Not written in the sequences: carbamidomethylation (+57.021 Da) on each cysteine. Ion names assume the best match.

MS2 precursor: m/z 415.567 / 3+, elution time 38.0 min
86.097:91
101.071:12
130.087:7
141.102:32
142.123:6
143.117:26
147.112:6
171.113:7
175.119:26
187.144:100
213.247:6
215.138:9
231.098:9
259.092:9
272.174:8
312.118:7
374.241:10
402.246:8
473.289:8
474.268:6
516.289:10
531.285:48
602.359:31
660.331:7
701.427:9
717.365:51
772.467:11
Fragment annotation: {"y1 +K": 147.112, "y5": 602.359, "y6 +V": 701.427, "y7 +A": 772.467, "b2 +TI": 215.138, "y1-NH3": 130.087, "a2": 187.144, "internal-AV-CO": 143.117, "internal-AV": 171.113, "internal-EE-CO": 231.098, "internal-EE": 259.092, "immonium L/I": 86.097}
Top candidate: TIEEAVAIRDK
Confidence: 99%
Modifications: none
Molecular formula: C53H93N15O19
Measured neutral mass: 1243.679 Da
Stretches of unproven order: T1-I2, A7-D10

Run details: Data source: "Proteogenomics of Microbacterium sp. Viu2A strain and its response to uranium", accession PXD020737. The sample originates from Microbacterium sp. Recorded for this sample: strain: Viu2A. Proteolysis was carried out with trypsin. Tandem mass spectra were obtained on Q Exactive HF.